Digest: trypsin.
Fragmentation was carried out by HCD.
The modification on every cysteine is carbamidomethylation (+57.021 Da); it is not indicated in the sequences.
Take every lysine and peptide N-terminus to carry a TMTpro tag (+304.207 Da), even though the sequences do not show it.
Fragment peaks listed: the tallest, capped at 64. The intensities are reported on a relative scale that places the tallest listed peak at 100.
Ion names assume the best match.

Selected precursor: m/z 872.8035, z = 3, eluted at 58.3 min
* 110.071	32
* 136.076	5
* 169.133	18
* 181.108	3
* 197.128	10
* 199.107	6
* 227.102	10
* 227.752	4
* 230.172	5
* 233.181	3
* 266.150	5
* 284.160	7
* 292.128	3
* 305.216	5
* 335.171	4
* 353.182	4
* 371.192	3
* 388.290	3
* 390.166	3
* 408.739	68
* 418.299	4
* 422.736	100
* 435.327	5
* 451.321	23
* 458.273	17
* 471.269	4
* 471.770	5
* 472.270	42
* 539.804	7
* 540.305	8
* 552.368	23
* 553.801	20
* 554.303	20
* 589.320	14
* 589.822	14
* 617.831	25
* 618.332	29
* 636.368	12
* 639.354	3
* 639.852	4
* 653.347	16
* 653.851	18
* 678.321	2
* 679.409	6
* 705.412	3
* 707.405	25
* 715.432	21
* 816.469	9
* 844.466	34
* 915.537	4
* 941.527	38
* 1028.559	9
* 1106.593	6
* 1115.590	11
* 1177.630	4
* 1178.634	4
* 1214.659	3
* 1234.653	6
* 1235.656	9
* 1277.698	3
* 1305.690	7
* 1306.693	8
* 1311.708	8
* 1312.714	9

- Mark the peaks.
  451.32 (y1) | 552.37 (y2) | 715.43 (y3) | 941.53 (y5) | 471.27 (y5++) | 1028.56 (y6) | 1115.59 (y7) | 1214.66 (y8) | 1311.71 (y9) | 418.30 (b1) | 636.37 (b2) | 707.41 (b3) | 844.47 (b4) | 422.74 (b4++) | 472.27 (b5++) | 1106.59 (b6) | 553.80 (b6++) | 1177.63 (b7) | 589.32 (b7++) | 1234.65 (b8) | 617.83 (b8++) | 1305.69 (b9) | 653.35 (b9++) | 679.41 (a3) | 816.47 (a4) | 1277.70 (a9) | 169.13 (int PV-CO) | 197.13 (int PV) | 199.11 (int PE-CO) | 227.10 (int PE) | 266.15 (int PVS-H2O) | 284.16 (int PVS) | 292.13 (int YAG) | 371.19 (int PVSS) | 390.17 (int PEY) | 110.07 (immonium H) | 136.08 (immonium Y) | 305.22 (cleaved tag) | 554.30 (b6++ iso1) | 589.82 (b7++ iso1) | 618.33 (b8++ iso1) | 653.85 (b9++ iso1) | 1178.63 (b7 iso1) | 1306.69 (b9 iso1) | 1312.71 (y9 iso1)

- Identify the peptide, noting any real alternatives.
  LW(+31.99)AHVYAGAPVSSPEYTK - probable

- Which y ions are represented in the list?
  y1, y2, y3, y5, y6, y7, y8 and y9.

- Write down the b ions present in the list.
  b1, b2, b3, b4, b5, b6, b7, b8 and b9.